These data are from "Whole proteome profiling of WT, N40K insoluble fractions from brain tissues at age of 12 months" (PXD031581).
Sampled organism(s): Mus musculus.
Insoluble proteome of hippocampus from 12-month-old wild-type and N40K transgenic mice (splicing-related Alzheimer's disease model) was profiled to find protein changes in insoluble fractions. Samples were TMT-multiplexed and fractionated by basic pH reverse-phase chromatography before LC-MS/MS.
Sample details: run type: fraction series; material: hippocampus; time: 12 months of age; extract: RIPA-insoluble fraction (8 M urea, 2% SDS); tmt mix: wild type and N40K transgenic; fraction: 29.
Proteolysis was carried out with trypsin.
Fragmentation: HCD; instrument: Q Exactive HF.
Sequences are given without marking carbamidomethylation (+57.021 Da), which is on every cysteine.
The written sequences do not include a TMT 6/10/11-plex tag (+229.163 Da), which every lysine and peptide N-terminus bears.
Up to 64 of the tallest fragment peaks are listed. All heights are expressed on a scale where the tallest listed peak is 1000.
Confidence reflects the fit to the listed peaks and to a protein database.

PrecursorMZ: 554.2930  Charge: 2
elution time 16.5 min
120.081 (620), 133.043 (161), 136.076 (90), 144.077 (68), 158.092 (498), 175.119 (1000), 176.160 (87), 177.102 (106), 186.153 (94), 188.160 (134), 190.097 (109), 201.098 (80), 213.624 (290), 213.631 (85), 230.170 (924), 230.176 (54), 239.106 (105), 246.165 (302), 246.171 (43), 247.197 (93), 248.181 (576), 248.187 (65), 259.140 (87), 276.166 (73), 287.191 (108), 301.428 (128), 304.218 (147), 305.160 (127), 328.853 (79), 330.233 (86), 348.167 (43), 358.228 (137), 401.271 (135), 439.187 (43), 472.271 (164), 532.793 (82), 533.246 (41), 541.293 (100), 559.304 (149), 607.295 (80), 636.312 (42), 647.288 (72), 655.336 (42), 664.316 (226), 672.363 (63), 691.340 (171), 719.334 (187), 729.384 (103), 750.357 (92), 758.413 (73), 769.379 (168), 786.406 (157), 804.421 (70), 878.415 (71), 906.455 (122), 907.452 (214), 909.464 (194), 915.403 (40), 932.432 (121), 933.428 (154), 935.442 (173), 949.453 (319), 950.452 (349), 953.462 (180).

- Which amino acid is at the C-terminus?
  It is arginine (R).

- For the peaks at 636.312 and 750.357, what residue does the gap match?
  Gap: 114.045 | Match: asparagine (N) | Residue mass: 114.043

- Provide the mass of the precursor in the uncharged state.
  M = (m/z − 1.00728) × 2 = 1106.571 Da.

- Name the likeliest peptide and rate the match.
  QNSCLTR [confident]

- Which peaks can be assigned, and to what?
  175.119 y1 | 230.170 tag ion | 158.092 y1-NH3 | 719.334 b4 | 691.340 a4 | 472.271 b2 | 133.043 imm(C(cam)) | 559.304 b3 | 358.228 b1 | 541.293 b3-H2O | 750.357 y6 | 259.140 y2-NH3 | 330.233 a1 | 276.166 y2 | 636.312 y5

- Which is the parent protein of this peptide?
  Zinc finger with KRAB and SCAN domains 16 (Zkscan16, A2ALW2), residues 578 to 584.

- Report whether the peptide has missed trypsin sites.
  None present.